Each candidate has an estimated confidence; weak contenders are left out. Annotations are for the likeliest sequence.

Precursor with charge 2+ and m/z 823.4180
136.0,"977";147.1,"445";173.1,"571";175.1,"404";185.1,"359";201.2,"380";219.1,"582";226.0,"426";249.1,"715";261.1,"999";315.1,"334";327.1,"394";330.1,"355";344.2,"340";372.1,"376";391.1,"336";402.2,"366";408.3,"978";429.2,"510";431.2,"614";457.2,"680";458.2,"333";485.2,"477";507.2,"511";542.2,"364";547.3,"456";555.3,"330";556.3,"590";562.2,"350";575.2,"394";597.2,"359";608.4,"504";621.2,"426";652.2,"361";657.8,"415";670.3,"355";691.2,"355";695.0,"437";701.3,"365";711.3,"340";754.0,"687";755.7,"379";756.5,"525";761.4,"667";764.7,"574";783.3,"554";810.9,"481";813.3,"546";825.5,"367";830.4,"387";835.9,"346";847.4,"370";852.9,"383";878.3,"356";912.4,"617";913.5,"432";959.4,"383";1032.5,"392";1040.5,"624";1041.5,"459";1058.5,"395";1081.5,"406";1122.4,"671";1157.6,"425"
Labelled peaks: 147.1 y1 +K, 315.1 y3 +PA, 429.2 y4 +N, 542.2 y5 +I, 756.5 y7 +VD, 813.3 y8 +G, 912.4 y9 +V, 621.2 b6, 913.5 y9 iso1
Candidate: MVGADM[+15.9949]IVGVDINPAK, probability 0.75; or M[+15.9949]VGADMIVGVDINPAK, probability 0.15
The fragments leave the site open.
Protein: S-(hydroxymethyl)glutathione dehydrogenase (Tery_2840, Q110R0)
Residues: 208-223
Species: Trichodesmium erythraeum
Observed mass: 1644.821 Da

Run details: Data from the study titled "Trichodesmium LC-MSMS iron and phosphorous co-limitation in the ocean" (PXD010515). The sample comes from Trichodesmium erythraeum IMS101. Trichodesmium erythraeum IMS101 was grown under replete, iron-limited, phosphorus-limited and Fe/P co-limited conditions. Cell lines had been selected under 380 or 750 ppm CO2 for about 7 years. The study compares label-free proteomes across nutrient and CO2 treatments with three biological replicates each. Conditions of this sample: strain: IMS101. Proteolysis: trypsin. The peptides were measured on Orbitrap Fusion. Expect fragment mass errors of up to 0.5 m/z.